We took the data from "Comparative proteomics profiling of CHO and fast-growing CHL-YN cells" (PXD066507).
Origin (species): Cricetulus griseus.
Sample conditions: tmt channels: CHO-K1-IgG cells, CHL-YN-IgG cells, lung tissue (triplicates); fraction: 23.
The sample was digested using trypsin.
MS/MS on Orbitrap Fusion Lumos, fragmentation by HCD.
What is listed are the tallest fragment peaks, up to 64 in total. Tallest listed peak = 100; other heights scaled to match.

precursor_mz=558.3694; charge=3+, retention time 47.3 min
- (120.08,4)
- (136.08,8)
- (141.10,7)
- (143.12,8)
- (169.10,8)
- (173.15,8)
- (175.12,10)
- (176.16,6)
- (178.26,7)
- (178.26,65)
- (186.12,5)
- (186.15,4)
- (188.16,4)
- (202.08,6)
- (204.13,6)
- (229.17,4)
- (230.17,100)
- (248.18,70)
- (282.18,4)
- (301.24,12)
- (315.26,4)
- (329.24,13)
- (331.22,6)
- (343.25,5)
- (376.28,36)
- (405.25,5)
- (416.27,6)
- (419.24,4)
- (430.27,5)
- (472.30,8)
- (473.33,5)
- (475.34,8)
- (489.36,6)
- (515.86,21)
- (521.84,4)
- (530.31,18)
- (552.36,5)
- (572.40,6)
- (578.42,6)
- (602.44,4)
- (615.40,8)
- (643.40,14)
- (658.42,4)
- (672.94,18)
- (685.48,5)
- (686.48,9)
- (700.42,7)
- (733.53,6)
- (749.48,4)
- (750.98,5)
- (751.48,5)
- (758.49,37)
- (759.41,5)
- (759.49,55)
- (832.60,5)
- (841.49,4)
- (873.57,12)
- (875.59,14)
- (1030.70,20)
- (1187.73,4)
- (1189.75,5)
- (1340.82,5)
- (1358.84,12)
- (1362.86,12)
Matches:
- (+229.16)-VSNLPTVK(+229.16)K(+229.16) (0.99)
Mods: a TMT 6/10/11-plex tag on the N-terminus, a TMT 6/10/11-plex tag on K8 and a TMT 6/10/11-plex tag on K9 | Molecular formula: C68[13C]12H140N15[15N]3O19 | Precursor mass error: +0.5 ppm | Bond coverage: 7 of 8 | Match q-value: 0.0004
Annotation:
- intact tag, 230.17
- a(1), 301.24
- b(1), 329.24
- y(1), 376.28
- b(2), 416.27
- y(5)²⁺, 515.86
- b(3), 530.31
- prec-H2O³⁺, 552.36
- y(6)²⁺, 572.40
- a(4), 615.40
- b(4), 643.40
- y(8)²⁺, 672.94
- y(2), 733.53
- y(3), 832.60
- b(6), 841.49
- y(5), 1030.70